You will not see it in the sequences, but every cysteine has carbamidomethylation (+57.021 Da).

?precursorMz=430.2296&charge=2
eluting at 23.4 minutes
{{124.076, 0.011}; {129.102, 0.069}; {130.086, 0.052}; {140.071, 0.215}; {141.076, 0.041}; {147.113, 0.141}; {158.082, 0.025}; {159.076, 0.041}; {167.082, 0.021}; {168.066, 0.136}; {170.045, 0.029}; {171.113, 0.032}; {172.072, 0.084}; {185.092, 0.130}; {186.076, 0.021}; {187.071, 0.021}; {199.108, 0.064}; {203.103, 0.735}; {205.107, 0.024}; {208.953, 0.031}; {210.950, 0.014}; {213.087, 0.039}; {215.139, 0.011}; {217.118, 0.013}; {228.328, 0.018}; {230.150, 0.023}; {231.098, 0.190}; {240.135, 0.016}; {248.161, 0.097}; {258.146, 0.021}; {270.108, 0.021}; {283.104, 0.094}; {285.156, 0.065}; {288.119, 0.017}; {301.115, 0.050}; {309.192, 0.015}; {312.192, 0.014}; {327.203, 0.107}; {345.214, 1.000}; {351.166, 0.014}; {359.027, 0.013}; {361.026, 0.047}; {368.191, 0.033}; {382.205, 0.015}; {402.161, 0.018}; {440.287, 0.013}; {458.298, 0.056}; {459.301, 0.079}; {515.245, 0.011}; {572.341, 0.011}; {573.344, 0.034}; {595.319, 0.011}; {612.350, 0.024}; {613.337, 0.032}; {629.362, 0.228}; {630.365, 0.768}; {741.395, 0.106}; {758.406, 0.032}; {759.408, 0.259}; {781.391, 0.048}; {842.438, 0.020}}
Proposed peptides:
1. TEGNLPTK: 99%
Calculated monoisotopic mass: 858.4447 Da
Error: -0.1 ppm
Matched intensity: 59%
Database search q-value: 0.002
Protein: PilA1 (pilA1, B6SE73)
Protein positions: 133-140
Measured neutral mass: 858.445 Da
Stretches of unproven order: none
Fragment assignments:
- 147.113: y1
- 248.161: y2
- 345.214: y3
- 458.298: y4
- 572.341: y5
- 629.362: y6
- 758.406: y7
- 231.098: b2
- 288.119: b3
- 402.161: b4
- 515.245: b5
- 129.102: y1-H2O
- 130.086: y1-NH3
- 230.150: y2-H2O
- 327.203: y3-H2O
- 440.287: y4-H2O
- 213.087: b2-H2O
- 270.108: b3-H2O
- 203.103: a2
- 159.076: internal-EG-CO
- 171.113: internal-PT-CO
- 172.072: internal-GN
- 187.071: internal-EG
- 199.108: internal-PT
- 283.104: internal-EGN-H2O
- 285.156: internal-GNL
- 301.115: internal-EGN
- 312.192: internal-LPT

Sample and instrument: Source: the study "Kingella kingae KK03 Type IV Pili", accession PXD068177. The sample comes from Kingella kingae PYKK081. The sample: strain: KK03; genotype: wild type; material: purified type IV pili; medium: chocolate agar. The peptides come from proteins digested with trypsin. Instrument | Orbitrap Exploris 480.